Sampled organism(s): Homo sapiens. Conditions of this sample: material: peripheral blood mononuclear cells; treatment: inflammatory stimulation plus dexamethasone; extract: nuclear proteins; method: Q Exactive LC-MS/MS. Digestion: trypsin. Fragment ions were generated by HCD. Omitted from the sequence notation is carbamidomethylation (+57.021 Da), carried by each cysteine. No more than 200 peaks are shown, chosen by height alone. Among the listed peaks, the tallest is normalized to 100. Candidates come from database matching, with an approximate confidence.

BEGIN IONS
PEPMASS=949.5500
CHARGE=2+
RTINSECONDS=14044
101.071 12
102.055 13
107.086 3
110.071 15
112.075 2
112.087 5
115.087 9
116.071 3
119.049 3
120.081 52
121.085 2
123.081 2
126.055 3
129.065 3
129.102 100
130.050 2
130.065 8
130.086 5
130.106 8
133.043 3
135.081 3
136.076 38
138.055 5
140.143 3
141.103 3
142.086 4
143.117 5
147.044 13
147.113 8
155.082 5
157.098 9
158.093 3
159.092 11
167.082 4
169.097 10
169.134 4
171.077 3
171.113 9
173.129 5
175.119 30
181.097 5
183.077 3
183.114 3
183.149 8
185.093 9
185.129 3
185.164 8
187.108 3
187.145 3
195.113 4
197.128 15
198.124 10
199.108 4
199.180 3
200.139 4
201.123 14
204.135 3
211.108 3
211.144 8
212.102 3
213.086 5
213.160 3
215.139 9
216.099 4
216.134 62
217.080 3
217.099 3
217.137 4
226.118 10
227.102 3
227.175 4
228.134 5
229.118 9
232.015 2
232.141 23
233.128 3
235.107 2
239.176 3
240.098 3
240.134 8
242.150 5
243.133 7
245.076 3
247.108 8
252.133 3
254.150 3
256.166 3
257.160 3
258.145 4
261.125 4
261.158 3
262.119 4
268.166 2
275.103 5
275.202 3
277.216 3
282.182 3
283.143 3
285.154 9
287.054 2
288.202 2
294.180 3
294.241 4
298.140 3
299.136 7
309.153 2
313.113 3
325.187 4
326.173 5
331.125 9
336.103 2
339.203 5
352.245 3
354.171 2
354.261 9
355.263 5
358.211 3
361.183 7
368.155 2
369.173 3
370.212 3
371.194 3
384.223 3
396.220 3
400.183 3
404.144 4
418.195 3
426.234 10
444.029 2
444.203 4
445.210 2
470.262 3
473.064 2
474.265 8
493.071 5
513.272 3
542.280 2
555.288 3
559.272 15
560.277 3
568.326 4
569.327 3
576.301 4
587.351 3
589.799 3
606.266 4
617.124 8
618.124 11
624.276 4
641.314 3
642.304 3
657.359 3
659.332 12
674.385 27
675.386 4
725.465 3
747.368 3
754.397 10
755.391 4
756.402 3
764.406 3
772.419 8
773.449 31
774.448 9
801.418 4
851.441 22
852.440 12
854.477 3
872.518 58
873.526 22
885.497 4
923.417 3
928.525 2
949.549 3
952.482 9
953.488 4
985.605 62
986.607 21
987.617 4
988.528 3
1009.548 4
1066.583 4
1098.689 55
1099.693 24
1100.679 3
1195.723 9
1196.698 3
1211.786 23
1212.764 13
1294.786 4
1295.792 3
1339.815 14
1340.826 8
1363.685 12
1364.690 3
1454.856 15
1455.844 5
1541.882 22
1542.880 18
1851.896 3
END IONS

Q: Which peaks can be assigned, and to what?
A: 101.07 immonium Q | 102.06 immonium E | 112.09 immonium R-NH3 | 142.09 b1 | 158.09 y1-NH3 | 175.12 y1 | 201.12 a2 | 211.11 b2-H2O | 229.12 b2 | 232.14 y2 | 313.11 int. SDQ-H2O | 331.13 int. SDQ | 339.20 b3-H2O | 361.18 y3 | 418.20 int. SKSD | 426.23 b4-H2O | 470.26 int. DQLL | 474.27 y4 | 559.27 b5 | 560.28 b5 isotope | 587.35 y5 | 657.36 y6-NH3 | 674.39 y6 | 675.39 y6 isotope | 773.45 y7 | 774.45 y7 isotope | 872.52 y8 | 873.53 y8 isotope | 949.55 prec++ | 985.61 y9 | 986.61 y9 isotope | 987.62 y9 2nd isotope | 1009.55 b9-NH3 | 1098.69 y10 | 1099.69 y10 isotope | 1454.86 y13 | 1541.88 y14 | 1542.88 y14 isotope

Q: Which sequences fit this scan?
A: (ac)-VSKSDQLLIVVSILEGR, 0.99

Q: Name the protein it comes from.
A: Centrosomal protein of 120 kDa (CEP120, Q8N960), residues 2 to 18.